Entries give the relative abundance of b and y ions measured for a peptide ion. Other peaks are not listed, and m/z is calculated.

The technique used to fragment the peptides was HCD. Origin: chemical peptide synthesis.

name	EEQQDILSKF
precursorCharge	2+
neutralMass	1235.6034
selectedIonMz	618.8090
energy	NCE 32
质荷比, 相对强度, 归属
166.086, 27, y1
259.092, 18, b2
294.181, 69, y2
381.213, 100, y3
387.151, 8, b3
489.766, 4, y8^2+
494.297, 79, y4
515.210, 2, b4
607.381, 24, y5
630.237, 7, b5
722.408, 49, y6
743.321, 6, b6
850.467, 33, y7
856.405, 3, b7
978.525, 21, y8

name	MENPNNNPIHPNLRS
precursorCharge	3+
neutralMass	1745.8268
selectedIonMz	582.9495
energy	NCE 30
质荷比, 相对强度, 归属
106.050, 5, y1
261.090, 49, b2
262.151, 2, y2
293.669, 5, y5^2+
362.198, 8, y6^2+
375.133, 18, b3
467.267, 15, y8^2+
524.288, 7, y9^2+
581.310, 13, y10^2+
586.331, 62, y5
638.331, 16, y11^2+
686.858, 100, y12^2+
723.390, 26, y6
743.879, 33, y13^2+
808.400, 10, y14^2+
836.474, 3, y7
933.526, 19, y8
1047.569, 3, y9
1161.612, 3, y10
1275.655, 2, y11

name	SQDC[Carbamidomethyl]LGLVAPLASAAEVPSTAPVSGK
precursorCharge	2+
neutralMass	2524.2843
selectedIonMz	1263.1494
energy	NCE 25
质荷比, 相对强度, 归属
204.134, 1, y2
291.166, 6, y3
331.125, 2, b3
487.287, 33, y5
491.155, 4, b4
558.325, 10, y6
604.240, 7, b5
659.372, 3, y7
661.261, 6, b6
774.345, 21, b7
791.428, 1, y17^2+
826.946, 1, y18^2+
843.457, 100, y9
873.413, 37, b8
942.525, 16, y10
944.451, 40, b9
1018.075, 2, y22^2+
1041.503, 1, b10
1071.568, 9, y11
1142.605, 12, y12
1154.587, 6, b11
1155.604, 3, y24^2+
1213.642, 8, y13
1225.625, 8, b12
1300.674, 14, y14
1312.657, 4, b13
1371.711, 9, y15
1383.694, 3, b14
1454.731, 4, b15
1484.796, 2, y16
1581.848, 77, y17
1652.885, 51, y18
1682.842, 19, b17
1751.954, 14, y19
1865.038, 2, y20
1922.059, 5, y21

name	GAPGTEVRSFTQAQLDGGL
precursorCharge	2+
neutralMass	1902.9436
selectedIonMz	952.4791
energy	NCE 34
质荷比, 相对强度, 归属
129.066, 14, b2
132.102, 31, y1
189.123, 35, y2
226.119, 6, b3
246.145, 25, y3
283.140, 7, b4
361.172, 25, y4
384.188, 7, b5
428.220, 6, b9^2+
474.256, 33, y5
513.230, 5, b6
552.278, 69, b11^2+
602.314, 16, y6
612.299, 10, b7
616.307, 9, b12^2+
651.826, 82, b13^2+
768.400, 18, b8
855.432, 5, b9
888.450, 7, y17^2+
1002.500, 24, b10
1103.548, 74, b11
1231.607, 50, b12
1292.659, 21, y12
1302.644, 100, b13
1391.728, 18, y13
1430.702, 64, b14
1520.770, 11, y14
1543.786, 14, b15
1658.813, 10, b16
1678.839, 19, y16
1775.892, 6, y17

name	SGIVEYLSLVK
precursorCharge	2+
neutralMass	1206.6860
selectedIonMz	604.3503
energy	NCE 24
质荷比, 相对强度, 归属
145.061, 3, b2
147.113, 10, y1
246.181, 5, y2
258.145, 72, b3
357.213, 19, b4
359.265, 4, y3
446.297, 17, y4
475.781, 11, y8^2+
486.256, 8, b5
532.324, 6, y9^2+
559.381, 13, y5
649.319, 5, b6
722.445, 42, y6
762.403, 4, b7
849.435, 1, b8
851.487, 91, y7
950.556, 100, y8
1061.588, 2, b10
1063.640, 3, y9
1120.661, 1, y10

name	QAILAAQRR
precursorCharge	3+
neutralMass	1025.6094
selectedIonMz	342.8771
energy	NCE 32
质荷比, 相对强度, 归属
175.119, 38, y1
200.103, 4, b2
230.143, 2, y3^2+
265.662, 11, y4^2+
301.180, 56, y5^2+
331.220, 2, y2
357.722, 100, y6^2+
414.264, 38, y7^2+
426.756, 2, b8^2+
449.783, 15, y8^2+
459.279, 3, y3
530.316, 6, y4
601.353, 10, y5
714.437, 4, y6

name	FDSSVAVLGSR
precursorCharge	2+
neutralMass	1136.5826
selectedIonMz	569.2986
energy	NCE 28
质荷比, 相对强度, 归属
175.119, 2, y1
262.151, 3, y2
263.103, 46, b2
319.172, 29, y3
350.135, 12, b3
351.219, 1, y7^2+
432.257, 36, y4
437.167, 4, b4
531.325, 34, y5
536.235, 4, b5
602.362, 100, y6
607.272, 3, b6
701.430, 28, y7
706.341, 2, b7
788.462, 19, y8
875.495, 47, y9
990.521, 12, y10